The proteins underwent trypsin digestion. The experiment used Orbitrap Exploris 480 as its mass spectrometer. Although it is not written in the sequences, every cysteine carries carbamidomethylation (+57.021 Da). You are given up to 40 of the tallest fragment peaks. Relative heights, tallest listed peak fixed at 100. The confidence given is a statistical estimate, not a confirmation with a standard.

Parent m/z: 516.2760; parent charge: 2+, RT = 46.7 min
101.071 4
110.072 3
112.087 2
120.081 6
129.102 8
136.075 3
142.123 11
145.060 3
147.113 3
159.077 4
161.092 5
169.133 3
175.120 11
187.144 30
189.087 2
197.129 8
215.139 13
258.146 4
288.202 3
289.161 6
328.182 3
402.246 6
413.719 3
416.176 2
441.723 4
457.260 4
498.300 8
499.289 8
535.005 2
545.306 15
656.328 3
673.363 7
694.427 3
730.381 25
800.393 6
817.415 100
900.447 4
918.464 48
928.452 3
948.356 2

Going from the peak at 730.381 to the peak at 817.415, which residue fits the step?
The gap equals 87.034 and corresponds to serine (S), which has a residue mass of 87.032.

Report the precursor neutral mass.
The calculation (m/z − 1.00728) × 2 returns 1030.537 Da.

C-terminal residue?
Arginine, R.

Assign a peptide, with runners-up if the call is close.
{"ITSGQE(me)LNR": 0.90}

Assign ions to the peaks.
y1 +R	175.120
y2 +N	289.161
y3 +L	402.246
y4 +E(me)	545.306
y5 +Q	673.363
y6 +G	730.381
y7 +S	817.415
y8 +T	918.464
b2 +IT	215.139
y5-NH3	656.328
y5-H2O²⁺	328.182
y7-NH3	800.393
y8-H2O	900.447
b2-H2O	197.129
a2	187.144
SG internal	145.060
TS-CO internal	161.092
TS internal	189.087
SGQE(me) internal	416.176
imm Q	101.071
imm R-NH3	112.087

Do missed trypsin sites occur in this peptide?
It has none.

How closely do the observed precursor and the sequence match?
Theoretical m/z = 516.2776, thus error = -3.2 ppm.

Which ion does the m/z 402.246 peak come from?
mz=402.246; ion=y3; description=the last 3 residues (LNR), charge 1+

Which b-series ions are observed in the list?
b2.